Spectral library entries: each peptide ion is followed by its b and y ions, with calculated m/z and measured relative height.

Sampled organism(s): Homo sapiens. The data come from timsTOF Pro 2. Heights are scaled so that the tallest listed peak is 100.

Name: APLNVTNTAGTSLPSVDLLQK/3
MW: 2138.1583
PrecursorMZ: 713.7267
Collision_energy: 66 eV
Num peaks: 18
275.1714 61 y2
388.2554 91 y3
396.2242 43 b4
450.2635 74 y8²⁺
495.2926 88 b5
550.3215 41 y10²⁺
596.3402 58 b6
616.3665 11 y5
710.3832 11 b7
772.4199 48 y15²⁺
802.4669 66 y7
811.4308 73 b8
882.4680 42 b9
899.5197 100 y8
939.4894 52 b10
1012.6037 58 y9
1099.6357 10 y10
1257.7048 51 y12

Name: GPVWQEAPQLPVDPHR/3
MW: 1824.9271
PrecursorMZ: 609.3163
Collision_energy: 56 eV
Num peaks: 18
175.1190 8 y1
254.1499 8 b3
312.1779 11 y2
360.6930 12 y6²⁺
409.2306 100 y3
440.2292 11 b4
524.2576 12 y4
568.2878 10 b5
623.3260 8 y5
697.3304 12 b6
720.3787 33 y6
768.3675 5 b7
833.4628 12 y7
961.5214 11 y8
993.4789 10 b9
1058.5741 10 y9
1258.6538 7 y11
1572.7917 4 y13

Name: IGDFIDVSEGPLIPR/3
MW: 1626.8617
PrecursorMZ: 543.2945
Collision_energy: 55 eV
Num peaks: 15
175.1190 54 y1
272.1717 77 y2
286.1397 83 b3
385.2558 38 y3
433.2082 37 b4
498.3398 38 y4
546.2922 46 b5
595.3926 65 y5
652.4141 100 y6
661.3192 36 b6
781.4567 52 y7
868.4887 19 y8
967.5571 39 y9
1082.5841 53 y10
1195.6681 24 y11

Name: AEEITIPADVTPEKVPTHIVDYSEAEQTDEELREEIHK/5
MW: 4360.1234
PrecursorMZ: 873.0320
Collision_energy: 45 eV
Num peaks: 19
147.1128 32 y1
201.0870 100 b2
284.1717 18 y2
330.1296 8 b3
443.2137 12 b4
526.2984 13 y4
544.2613 9 b5
649.3228 10 y10²⁺
811.4421 6 y6
924.5261 12 y7
1053.5687 5 y8
1140.5782 4 b11
1182.6113 9 y9
1297.6383 9 y10
1398.6859 9 y11
1526.7445 7 y12
1655.7871 4 y13
1855.8668 5 y15
1942.8988 5 y16

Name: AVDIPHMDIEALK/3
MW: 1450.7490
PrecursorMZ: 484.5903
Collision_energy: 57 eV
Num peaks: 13
260.1969 89 y2
286.1397 73 b3
331.2340 67 y3
399.2238 31 b4
460.2766 68 y4
478.7471 36 y8²⁺
573.3607 26 y5
688.3876 63 y6
764.3760 20 b7
819.4280 100 y7
879.4029 21 b8
956.4870 54 y8
1053.5398 6 y9

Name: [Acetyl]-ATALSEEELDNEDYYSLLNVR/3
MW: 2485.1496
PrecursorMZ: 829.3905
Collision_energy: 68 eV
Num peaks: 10
215.1026 100 b2
286.1397 75 b3
399.2238 61 b4
486.2558 64 b5
501.3144 62 y4
614.3984 79 y5
701.4304 95 y6
864.4938 28 y7
1142.5841 29 y9
1271.6266 32 y10